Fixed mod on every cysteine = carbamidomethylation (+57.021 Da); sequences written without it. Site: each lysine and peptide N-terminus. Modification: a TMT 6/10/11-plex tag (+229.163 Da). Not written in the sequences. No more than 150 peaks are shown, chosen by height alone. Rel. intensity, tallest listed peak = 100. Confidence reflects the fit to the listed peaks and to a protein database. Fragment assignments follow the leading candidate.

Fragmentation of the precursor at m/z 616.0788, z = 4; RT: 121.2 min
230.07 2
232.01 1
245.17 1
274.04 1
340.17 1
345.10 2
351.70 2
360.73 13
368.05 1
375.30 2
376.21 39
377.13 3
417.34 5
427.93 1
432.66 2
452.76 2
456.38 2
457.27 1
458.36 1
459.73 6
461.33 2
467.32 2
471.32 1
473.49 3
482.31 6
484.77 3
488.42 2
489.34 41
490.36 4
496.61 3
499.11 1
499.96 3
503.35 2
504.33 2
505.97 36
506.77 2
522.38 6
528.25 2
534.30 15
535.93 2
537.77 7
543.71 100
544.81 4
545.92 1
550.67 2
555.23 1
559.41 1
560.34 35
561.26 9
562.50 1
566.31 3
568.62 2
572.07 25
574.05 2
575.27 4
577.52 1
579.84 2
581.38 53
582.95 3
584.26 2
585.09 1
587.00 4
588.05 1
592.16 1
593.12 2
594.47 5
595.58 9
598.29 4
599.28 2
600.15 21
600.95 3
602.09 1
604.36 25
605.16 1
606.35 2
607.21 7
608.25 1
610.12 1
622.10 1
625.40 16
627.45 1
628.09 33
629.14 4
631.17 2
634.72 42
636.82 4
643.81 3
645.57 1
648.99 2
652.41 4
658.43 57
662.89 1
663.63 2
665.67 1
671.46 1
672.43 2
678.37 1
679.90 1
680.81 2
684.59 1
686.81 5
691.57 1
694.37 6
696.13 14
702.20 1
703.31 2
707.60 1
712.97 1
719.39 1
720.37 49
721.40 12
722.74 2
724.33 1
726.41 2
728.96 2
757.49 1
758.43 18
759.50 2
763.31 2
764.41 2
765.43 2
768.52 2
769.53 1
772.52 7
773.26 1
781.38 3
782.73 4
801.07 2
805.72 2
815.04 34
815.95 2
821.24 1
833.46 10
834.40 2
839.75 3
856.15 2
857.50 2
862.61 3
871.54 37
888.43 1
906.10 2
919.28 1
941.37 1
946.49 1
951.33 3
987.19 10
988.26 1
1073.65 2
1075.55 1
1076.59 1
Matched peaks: 376.21 (y1), 489.34 (y2), 560.34 (y3), 720.37 (y4), 360.73 (y4++), 833.46 (y5), 772.52 (y13++), 781.38 (b5), 694.37 (b11++), 758.43 (b13++), 505.97 (b13+++), 815.04 (b14++), 543.71 (b14+++), 871.54 (b15++), 581.38 (b15+++), 987.19 (b17++), 658.43 (b17+++), 634.72 (y10++ or b16+++), 696.13 (b18+++ or y18+++), 490.36 (y2 isotope), 561.26 (y3 isotope), 721.40 (y4 isotope), 834.40 (y5 isotope)
Candidate: M[+15.9949]SIFGHSMGGHGALICALK
Estimated confidence: almost certain, 99%
Runners-up: -
Explained intensity: 61%
Bond coverage: 9 of 18
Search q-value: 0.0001
From protein: S-formylglutathione hydrolase (ESD, P10768)
Protein's organism: Homo sapiens
Precursor neutral mass: 2460.286 Da

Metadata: Derived from Homo sapiens. Conditions of this sample: run type: fraction series; strain: Jurkat; material: cells; health: T-cell acute lymphoblastic leukemia cell line; time: 4 hours; tmt channels: vehicle (DMSO) x3, ALV1 1 µM, ALV2 1 µM; fraction: 6. Proteins were cut into peptides with trypsin. The instrument was Orbitrap Fusion Lumos, and the fragmentation method was CID. Low-resolution MS/MS; allow 0.5 m/z on fragment masses.